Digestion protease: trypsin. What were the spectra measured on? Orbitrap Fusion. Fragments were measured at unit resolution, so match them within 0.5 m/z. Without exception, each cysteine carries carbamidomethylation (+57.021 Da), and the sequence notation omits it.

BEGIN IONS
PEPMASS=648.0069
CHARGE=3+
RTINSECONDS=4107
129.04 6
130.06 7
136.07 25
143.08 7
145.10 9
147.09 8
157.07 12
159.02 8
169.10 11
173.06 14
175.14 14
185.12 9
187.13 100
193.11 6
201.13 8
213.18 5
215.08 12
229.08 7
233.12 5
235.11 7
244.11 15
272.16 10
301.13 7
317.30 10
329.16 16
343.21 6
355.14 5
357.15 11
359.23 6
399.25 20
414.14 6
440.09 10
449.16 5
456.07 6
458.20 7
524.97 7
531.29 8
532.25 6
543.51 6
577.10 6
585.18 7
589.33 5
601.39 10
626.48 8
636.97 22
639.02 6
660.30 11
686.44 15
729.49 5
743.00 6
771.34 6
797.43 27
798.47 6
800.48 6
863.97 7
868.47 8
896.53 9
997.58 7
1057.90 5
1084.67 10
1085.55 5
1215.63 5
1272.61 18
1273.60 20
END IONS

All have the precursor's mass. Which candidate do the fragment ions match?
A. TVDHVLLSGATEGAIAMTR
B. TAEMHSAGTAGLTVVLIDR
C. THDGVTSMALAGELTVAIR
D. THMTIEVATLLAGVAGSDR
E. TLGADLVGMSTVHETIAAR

The answer is E. Matched b and y ions per candidate: 3 for A, 5 for B, 6 for C, 4 for D and 22 for E.

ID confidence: high, 99%
Fragment matches: y1-H2O+ at 157.07, y1+ at 175.14, a2+ at 187.13, b2+ at 215.08, a3+ at 244.11, b3+ at 272.16, y3+ at 317.30, b4+ at 343.21, y7++ at 399.25, b5+ at 458.20, y5+ at 531.29, y12++ at 636.97, y6+ at 660.30, y13++ at 686.44, y14++ at 743.00, y7+ at 797.43, y7+ isotope at 798.47, y15++ at 800.48, y8+ at 896.53, y9+ at 997.58, y10+ at 1084.67, y10+ isotope at 1085.55, y11+ at 1215.63, y12+ at 1272.61